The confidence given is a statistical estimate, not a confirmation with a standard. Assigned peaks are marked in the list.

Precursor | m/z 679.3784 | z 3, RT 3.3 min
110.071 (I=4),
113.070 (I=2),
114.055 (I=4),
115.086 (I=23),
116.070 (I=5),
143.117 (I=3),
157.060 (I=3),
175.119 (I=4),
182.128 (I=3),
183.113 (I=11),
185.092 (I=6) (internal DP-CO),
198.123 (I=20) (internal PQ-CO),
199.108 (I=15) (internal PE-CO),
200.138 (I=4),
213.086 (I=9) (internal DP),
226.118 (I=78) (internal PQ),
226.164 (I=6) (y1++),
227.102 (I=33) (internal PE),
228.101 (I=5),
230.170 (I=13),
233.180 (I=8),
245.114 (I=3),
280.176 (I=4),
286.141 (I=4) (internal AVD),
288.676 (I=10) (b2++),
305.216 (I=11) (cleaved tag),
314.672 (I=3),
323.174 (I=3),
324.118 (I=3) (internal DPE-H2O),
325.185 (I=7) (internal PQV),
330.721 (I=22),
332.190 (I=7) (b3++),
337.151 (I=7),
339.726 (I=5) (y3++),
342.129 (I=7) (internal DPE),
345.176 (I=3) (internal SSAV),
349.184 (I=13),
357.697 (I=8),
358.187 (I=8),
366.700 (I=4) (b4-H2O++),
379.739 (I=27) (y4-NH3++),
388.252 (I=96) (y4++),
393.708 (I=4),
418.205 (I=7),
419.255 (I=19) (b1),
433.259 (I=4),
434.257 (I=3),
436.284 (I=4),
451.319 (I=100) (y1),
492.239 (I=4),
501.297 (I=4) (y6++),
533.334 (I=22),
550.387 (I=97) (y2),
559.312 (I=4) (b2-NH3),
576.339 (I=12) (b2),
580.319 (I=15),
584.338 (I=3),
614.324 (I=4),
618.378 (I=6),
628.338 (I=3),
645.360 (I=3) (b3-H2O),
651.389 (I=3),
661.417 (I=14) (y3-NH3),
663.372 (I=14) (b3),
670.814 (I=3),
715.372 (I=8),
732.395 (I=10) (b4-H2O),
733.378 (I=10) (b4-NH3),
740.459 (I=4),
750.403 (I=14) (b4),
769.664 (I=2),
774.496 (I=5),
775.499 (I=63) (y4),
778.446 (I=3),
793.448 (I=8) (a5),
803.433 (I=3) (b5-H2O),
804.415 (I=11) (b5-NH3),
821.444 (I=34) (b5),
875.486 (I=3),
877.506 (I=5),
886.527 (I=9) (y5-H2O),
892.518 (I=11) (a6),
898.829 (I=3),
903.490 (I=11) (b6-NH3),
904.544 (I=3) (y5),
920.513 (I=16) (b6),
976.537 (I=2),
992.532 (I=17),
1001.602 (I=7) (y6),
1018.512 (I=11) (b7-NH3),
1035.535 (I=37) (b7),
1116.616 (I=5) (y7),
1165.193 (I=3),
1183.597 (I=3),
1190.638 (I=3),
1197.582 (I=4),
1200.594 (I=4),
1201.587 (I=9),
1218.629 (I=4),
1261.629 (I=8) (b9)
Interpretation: [TMTpro]-NR[Deamidated]SSAVDPEPQVK[TMTpro]
Chance of being right: 90%
Precursor mass error: -3.0 ppm
Observed mass: 2035.113 Da
Order not shown by the fragments: none

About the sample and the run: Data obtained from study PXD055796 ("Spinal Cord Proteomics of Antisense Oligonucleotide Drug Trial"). The sample comes from Homo sapiens. Experimental condition: run type: fraction series; material: spinal cord tissue; extract: high-pH reversed-phase peptide fraction; fraction: 56. Enzyme: trypsin. The instrument in this experiment was Orbitrap Astral; ions were fragmented by HCD.